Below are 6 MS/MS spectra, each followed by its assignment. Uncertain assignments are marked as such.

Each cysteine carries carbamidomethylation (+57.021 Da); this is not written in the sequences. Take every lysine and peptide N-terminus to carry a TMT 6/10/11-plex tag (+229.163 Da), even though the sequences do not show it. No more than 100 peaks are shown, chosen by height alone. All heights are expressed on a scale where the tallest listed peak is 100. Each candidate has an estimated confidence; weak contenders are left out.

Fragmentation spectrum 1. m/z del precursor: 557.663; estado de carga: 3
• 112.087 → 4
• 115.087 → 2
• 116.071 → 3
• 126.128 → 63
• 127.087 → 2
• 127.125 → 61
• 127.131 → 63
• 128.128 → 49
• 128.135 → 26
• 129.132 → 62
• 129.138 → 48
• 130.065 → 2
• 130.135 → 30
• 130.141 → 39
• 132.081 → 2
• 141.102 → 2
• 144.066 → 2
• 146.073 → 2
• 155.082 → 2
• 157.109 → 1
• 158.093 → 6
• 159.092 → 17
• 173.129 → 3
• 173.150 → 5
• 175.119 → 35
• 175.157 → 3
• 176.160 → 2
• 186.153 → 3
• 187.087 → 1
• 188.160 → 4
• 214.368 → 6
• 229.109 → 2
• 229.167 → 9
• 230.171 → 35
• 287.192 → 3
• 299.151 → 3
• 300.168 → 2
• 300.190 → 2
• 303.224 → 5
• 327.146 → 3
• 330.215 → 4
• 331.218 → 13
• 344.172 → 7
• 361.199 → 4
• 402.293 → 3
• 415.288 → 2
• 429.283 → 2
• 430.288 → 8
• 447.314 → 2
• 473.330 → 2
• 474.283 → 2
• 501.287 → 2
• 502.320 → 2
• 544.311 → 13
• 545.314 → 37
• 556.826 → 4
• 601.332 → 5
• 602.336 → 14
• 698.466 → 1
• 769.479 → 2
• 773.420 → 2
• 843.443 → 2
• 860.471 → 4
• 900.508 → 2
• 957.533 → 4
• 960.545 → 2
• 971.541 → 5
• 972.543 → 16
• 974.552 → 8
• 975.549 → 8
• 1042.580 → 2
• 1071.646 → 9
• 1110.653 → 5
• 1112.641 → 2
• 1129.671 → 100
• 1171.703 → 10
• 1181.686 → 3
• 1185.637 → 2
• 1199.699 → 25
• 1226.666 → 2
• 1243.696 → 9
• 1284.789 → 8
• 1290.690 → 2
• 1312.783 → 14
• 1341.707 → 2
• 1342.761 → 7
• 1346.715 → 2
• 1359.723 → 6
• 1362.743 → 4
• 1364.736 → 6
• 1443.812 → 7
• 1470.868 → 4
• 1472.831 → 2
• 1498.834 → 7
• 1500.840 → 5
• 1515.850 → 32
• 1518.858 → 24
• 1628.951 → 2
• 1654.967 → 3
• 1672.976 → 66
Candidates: {"QAGLAVVLETERR": "strong, 90%"}
Explained peaks: immonium R-NH3 112.087, reporter ion 126.128, reporter ion 127.125, reporter ion 127.131, reporter ion 128.128, reporter ion 128.135, reporter ion 129.132, reporter ion 129.138, reporter ion 130.135, reporter ion 130.141, y1-H2O 157.109, y1-NH3 158.093, y1 175.119, tag ion 230.171, y2 331.218, y8++ 501.287, b6 769.479, b9 1110.653

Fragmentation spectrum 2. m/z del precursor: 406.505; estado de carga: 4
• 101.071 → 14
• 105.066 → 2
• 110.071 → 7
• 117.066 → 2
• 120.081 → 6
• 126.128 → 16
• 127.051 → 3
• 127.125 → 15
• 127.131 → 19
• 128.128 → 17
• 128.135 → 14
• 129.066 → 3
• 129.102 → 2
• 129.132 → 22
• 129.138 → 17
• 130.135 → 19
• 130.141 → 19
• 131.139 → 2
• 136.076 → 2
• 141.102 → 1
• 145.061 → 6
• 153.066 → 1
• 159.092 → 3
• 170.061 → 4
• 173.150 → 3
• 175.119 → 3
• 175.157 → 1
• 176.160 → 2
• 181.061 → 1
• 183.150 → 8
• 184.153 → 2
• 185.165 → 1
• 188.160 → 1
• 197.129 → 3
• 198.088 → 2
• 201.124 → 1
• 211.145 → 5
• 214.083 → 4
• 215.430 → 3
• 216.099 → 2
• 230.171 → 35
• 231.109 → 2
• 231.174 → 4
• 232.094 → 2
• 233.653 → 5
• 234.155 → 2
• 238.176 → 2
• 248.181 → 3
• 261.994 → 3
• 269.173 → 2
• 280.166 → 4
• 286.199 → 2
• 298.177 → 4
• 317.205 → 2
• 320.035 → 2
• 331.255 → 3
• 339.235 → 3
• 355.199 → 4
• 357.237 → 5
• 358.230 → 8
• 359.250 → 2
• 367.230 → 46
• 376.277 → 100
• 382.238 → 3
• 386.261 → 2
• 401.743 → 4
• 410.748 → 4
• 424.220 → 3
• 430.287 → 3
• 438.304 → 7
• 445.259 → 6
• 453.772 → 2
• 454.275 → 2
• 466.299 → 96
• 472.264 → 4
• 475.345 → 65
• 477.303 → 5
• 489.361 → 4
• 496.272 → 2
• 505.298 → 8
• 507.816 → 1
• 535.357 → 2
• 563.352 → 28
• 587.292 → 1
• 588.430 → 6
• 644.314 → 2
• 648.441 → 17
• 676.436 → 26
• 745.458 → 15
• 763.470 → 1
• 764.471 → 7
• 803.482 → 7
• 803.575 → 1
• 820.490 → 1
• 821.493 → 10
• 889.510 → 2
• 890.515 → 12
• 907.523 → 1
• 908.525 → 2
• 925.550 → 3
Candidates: {"HVPLSGSQIVK": "very strong, 99%"}
Explained peaks: immonium Q 101.071, immonium H 110.071, SG-CO internal 117.066, reporter ion 126.128, SG-H2O internal 127.051, reporter ion 127.125, reporter ion 127.131, reporter ion 128.128, reporter ion 128.135, reporter ion 129.132, reporter ion 129.138, reporter ion 130.135, reporter ion 130.141, reporter ion 131.139, SG internal 145.061, PL-CO internal 183.150, PL-CO internal iso1 184.153, VP internal 197.129, SQ-H2O internal 198.088, LS internal 201.124, PL internal 211.145, SGS-H2O internal 214.083, SQ internal 216.099, tag ion 230.171, tag ion iso1 231.174, SGS internal 232.094, b2++ 233.653, b2++ iso1 234.155, y2++ 238.176, PLS-H2O internal 280.166, PLS internal 298.177, a1 339.235, PLSG internal 355.199, y1-NH3 359.250, b1 367.230, y1 376.277, b5++ 382.238, b6-H2O++ 401.743, b6++ 410.748, a2 438.304, b7-H2O++ 445.259, b2 466.299, y2 475.345, a3 535.357, b3 563.352, y3 588.430, a4 648.441, b4 676.436, b5-H2O 745.458, b5 763.470, b6 820.490, b7-H2O 889.510, b7 907.523

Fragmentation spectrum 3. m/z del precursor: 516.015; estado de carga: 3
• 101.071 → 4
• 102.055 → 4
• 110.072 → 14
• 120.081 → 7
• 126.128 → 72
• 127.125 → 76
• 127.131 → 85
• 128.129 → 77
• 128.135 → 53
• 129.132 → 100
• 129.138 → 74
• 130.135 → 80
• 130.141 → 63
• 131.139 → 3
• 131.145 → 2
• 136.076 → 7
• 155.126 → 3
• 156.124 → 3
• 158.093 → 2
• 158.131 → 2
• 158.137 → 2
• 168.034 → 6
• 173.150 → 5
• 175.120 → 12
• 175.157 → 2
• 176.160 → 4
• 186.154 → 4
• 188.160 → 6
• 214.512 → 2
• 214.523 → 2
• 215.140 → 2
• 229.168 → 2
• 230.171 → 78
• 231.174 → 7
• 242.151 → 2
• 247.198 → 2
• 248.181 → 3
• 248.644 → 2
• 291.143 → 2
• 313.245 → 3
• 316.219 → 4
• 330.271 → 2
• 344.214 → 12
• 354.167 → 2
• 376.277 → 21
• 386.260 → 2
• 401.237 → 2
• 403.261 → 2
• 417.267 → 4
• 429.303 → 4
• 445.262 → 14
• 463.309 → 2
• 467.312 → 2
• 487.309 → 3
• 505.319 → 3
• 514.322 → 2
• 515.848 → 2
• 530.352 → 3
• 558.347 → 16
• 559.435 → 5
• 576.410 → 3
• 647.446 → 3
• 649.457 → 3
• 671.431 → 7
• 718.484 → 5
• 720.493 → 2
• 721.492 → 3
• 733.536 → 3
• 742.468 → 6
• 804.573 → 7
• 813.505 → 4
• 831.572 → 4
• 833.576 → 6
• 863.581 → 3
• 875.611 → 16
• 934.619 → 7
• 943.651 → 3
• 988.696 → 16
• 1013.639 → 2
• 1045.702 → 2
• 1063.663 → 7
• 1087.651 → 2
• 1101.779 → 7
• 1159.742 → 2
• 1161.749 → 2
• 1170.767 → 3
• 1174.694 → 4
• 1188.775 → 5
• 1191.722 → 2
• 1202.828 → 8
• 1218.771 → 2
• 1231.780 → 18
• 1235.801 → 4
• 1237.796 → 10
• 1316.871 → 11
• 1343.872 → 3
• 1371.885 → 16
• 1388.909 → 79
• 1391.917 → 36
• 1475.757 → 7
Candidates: {"NTLLAAKK": "weak, 50%", "NTIIAAKK": "weak, 50%"}
The sequence fits with Ile and with Leu.
Explained peaks, assuming the first: reporter ion 126.128, reporter ion 127.125, reporter ion 127.131, reporter ion 128.129, reporter ion 128.135, reporter ion 129.132, reporter ion 129.138, reporter ion 130.135, reporter ion 130.141, reporter ion 131.139, reporter ion 131.145, tag ion 230.171, tag ion iso1 231.174, a1 316.219, b1 344.214, y1 376.277, a2 417.267, b2 445.262, a3 530.352, b3 558.347, b4 671.431, y2 733.536, b5 742.468, y3 804.573, b6 813.505, y4 875.611, y5 988.696, y6 1101.779, b7 1170.767, y7 1202.828

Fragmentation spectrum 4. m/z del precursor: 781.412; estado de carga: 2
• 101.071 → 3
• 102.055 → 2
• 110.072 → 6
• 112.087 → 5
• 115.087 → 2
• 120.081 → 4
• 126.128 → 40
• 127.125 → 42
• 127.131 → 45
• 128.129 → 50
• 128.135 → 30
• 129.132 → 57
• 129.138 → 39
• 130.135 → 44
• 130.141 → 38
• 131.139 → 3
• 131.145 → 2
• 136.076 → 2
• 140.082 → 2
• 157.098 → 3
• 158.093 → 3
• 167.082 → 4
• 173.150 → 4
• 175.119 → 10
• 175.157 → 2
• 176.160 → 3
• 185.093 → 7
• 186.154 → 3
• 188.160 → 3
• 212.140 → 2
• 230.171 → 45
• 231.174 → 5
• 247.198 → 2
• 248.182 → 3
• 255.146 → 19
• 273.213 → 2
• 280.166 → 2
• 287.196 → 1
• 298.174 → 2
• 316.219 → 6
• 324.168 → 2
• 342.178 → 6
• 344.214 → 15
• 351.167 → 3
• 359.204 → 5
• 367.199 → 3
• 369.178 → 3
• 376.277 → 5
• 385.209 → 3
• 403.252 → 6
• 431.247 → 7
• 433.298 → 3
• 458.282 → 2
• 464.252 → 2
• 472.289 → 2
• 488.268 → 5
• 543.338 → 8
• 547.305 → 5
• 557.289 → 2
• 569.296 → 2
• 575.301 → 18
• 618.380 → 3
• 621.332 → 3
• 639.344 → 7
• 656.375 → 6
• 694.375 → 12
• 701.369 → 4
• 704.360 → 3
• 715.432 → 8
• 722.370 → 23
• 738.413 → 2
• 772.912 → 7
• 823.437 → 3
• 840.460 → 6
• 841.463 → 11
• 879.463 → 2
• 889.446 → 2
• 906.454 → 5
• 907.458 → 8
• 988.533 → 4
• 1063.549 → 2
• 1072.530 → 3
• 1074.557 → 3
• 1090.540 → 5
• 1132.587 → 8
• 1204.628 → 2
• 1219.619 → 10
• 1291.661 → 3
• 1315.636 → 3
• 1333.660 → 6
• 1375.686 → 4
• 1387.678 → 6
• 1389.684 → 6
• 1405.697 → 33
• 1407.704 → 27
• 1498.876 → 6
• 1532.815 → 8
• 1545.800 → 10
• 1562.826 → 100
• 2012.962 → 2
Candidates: {"NSGSFPSPSISPR": "very strong, 99%"}
Explained peaks: immonium R-NH3 112.087, immonium F 120.081, reporter ion 126.128, reporter ion 127.125, reporter ion 127.131, reporter ion 128.129, reporter ion 128.135, reporter ion 129.132, reporter ion 129.138, reporter ion 130.135, reporter ion 130.141, reporter ion 131.139, reporter ion 131.145, y1-NH3 158.093, y1 175.119, tag ion 230.171, tag ion iso1 231.174, y2-NH3 255.146, a1 316.219, y3-NH3 342.178, b1 344.214, y3 359.204, PSPS internal 369.178, SPSI internal 385.209, a2 403.252, b2 431.247, y4 472.289, b3 488.268, a4 547.305, b4-H2O 557.289, PSPSIS internal 569.296, b4 575.301, y6-NH3 639.344, y6 656.375, a5 694.375, b5-H2O 704.360, b5 722.370, y8-NH3 823.437, y8 840.460, b7 906.454, b9-H2O 1072.530, y10 1074.557, b9 1090.540

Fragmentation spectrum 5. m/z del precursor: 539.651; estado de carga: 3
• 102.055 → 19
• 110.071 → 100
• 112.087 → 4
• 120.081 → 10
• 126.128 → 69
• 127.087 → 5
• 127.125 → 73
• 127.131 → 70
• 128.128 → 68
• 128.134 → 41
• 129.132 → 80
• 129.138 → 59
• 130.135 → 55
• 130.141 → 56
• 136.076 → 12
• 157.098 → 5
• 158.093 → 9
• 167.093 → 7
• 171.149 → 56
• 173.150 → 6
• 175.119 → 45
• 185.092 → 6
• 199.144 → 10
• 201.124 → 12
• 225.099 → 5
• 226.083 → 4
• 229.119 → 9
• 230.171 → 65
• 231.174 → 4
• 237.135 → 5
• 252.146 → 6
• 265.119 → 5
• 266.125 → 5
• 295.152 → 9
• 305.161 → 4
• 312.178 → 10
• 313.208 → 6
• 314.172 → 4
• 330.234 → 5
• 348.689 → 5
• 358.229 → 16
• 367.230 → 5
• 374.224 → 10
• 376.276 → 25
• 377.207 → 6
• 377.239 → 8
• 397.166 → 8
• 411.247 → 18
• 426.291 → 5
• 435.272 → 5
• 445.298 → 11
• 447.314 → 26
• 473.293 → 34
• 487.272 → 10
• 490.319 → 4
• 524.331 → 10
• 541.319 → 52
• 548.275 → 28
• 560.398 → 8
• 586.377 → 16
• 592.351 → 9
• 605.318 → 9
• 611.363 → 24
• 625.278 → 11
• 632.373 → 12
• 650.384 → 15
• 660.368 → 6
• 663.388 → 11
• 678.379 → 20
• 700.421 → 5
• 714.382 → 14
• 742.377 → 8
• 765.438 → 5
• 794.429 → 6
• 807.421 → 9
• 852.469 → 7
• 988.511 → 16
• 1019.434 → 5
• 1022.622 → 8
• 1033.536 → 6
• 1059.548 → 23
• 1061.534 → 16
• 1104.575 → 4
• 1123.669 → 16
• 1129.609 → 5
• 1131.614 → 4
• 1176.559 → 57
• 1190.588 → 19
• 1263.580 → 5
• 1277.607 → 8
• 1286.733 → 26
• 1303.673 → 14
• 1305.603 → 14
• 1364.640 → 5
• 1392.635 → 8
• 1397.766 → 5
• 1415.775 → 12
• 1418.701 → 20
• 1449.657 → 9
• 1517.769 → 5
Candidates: {"GSVINQNDLAK": "strong, 90%"}
Explained peaks: reporter ion 126.128, reporter ion 127.125, reporter ion 127.131, reporter ion 128.128, reporter ion 128.134, reporter ion 129.132, reporter ion 129.138, reporter ion 130.135, reporter ion 130.141, tag ion 230.171, tag ion iso1 231.174, b2 374.224, y1 376.276, a3 445.298, y2 447.314, b3 473.293, y3 560.398, b4 586.377, b5 700.421

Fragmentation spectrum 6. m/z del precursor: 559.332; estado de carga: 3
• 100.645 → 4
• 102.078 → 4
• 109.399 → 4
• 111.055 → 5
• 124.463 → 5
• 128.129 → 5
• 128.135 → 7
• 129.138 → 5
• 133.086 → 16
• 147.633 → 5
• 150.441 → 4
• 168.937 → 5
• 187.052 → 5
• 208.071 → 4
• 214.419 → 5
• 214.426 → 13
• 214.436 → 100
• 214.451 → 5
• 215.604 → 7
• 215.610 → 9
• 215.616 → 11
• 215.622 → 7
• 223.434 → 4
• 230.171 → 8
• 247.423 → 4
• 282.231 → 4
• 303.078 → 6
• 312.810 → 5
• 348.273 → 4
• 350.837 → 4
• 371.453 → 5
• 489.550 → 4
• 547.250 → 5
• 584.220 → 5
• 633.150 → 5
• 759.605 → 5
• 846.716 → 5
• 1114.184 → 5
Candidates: {"DSDLGKEPK": "weak, 60%"}
Explained peaks: reporter ion 128.129, reporter ion 128.135, reporter ion 129.138, tag ion 230.171, b3 547.250

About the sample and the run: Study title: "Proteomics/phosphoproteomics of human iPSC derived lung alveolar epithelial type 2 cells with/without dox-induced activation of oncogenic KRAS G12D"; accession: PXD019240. Derived from Homo sapiens. enzyme=trypsin. The instrument in this experiment was Q Exactive HF-X. Fragment peaks have been charge-reduced to 1+ wherever their charge could be determined.